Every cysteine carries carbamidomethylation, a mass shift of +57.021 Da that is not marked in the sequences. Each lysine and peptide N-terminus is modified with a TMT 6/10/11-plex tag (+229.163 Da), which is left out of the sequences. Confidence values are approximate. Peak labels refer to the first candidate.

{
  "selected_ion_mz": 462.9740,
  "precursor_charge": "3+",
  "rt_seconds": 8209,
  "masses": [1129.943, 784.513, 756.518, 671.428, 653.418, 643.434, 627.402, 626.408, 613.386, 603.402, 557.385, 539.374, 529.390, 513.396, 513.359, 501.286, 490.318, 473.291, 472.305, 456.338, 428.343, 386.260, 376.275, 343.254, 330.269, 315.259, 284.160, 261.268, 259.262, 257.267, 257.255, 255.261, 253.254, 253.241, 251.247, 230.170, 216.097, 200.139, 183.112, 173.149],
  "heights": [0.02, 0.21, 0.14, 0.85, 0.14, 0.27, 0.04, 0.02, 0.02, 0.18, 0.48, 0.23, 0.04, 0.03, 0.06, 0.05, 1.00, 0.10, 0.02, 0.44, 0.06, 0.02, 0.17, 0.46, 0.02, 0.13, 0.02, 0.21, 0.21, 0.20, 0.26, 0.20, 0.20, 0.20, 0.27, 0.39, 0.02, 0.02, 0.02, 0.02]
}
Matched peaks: 216.10: int TN; 230.17: whole tag; 315.26: a1; 343.25: b1; 376.28: y1; 428.34: a2; 456.34: b2; 472.31: y2-H2O; 473.29: y2-NH3; 490.32: y2; 529.39: a3; 539.37: b3-H2O; 557.39: b3; 603.40: y3; 643.43: a4; 653.42: b4-H2O; 671.43: b4; 756.52: a5; 784.51: b5
Peptide candidates:
1. LITNLINK (0.99)
Chemical formula: C58[13C]8H117N13[15N]2O16; Matched intensity: 72%; Bond coverage: 7 of 7; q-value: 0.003; Protein match: Vitellogenin domain-containing protein (MGAL_10B076141, A0A8B6HLJ4); Residues: 393-400; Protein's organism: Mytilus galloprovincialis; Residues whose order the peaks leave open: none

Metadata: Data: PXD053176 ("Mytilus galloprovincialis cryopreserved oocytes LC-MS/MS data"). The sample material stems from Mytilus galloprovincialis. Conditions of this sample: material: oocytes; multiplexed conditions: seawater control, DMSO 1.5 M, ethylene glycol 1.5 M, each cryoprotectant with flash freezing or monitored slow freezing; fraction: 8. Protease used: trypsin. Data acquired on LTQ Orbitrap Elite.